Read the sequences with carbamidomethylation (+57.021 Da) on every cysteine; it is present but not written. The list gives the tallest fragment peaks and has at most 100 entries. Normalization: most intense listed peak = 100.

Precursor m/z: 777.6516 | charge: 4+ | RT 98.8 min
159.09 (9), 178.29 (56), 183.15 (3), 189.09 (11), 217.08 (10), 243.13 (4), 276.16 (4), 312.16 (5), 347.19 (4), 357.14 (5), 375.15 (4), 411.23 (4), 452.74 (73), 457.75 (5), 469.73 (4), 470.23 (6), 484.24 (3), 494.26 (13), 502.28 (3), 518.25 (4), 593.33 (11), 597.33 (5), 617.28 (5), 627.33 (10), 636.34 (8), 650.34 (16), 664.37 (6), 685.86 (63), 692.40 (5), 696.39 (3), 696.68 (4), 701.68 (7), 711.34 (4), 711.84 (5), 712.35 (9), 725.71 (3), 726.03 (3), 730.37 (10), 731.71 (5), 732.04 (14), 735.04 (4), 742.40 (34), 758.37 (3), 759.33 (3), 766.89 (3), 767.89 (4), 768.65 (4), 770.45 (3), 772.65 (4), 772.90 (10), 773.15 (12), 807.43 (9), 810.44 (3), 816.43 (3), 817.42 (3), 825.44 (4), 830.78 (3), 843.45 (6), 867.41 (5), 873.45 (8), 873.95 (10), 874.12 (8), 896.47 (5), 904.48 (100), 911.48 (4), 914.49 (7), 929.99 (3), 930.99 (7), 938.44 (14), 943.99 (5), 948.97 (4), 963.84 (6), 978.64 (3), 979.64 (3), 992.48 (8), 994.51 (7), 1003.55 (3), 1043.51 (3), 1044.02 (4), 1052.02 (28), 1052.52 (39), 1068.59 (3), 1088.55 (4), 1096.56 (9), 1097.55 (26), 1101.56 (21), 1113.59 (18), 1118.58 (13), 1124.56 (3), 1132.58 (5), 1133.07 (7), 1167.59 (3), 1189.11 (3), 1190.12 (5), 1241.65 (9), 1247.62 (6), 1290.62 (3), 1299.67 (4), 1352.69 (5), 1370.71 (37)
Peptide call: DTGTIEIIAPLSGEIVNIEDVPDVVFAEK with an aluminium ion in place of three protons (+23.958 Da) (unlocalised) (prob. 90%)
Taxon: Escherichia coli
Precursor neutral mass: 3106.577 Da
Peak identities: 276.16 y2, 347.19 y3, 494.26 y4, 593.33 y5, 692.40 y6, 807.43 y7, 904.48 y8, 452.74 y8²⁺, 1003.55 y9, 502.28 y9²⁺, 1118.58 y10, 1247.62 y11, 948.97 y17²⁺, 992.48 y18²⁺, 1097.55 y20²⁺, 1133.07 y21²⁺, 217.08 b2, 375.15 b4, 617.28 b6, 730.37 b7, 843.45 b8, 914.49 b9, 1101.56 y10-NH3, 1088.55 y20-H2O²⁺, 1124.56 y21-NH3²⁺, 357.14 b4-H2O, 470.23 b5-H2O, 712.35 b7-H2O, 825.44 b8-H2O, 896.47 b9-H2O, 189.09 a2, 773.15 precursor-H2O⁴⁺, 243.13 internal IE, 312.16 internal DVP, 411.23 internal VPDV

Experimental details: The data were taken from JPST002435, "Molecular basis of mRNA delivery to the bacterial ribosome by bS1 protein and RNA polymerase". Source species: Escherichia coli. The sample: fraction: peptide SEC fraction 6. enzyme=trypsin. The instrument in this experiment was Orbitrap Fusion Lumos; ions were fragmented by HCD.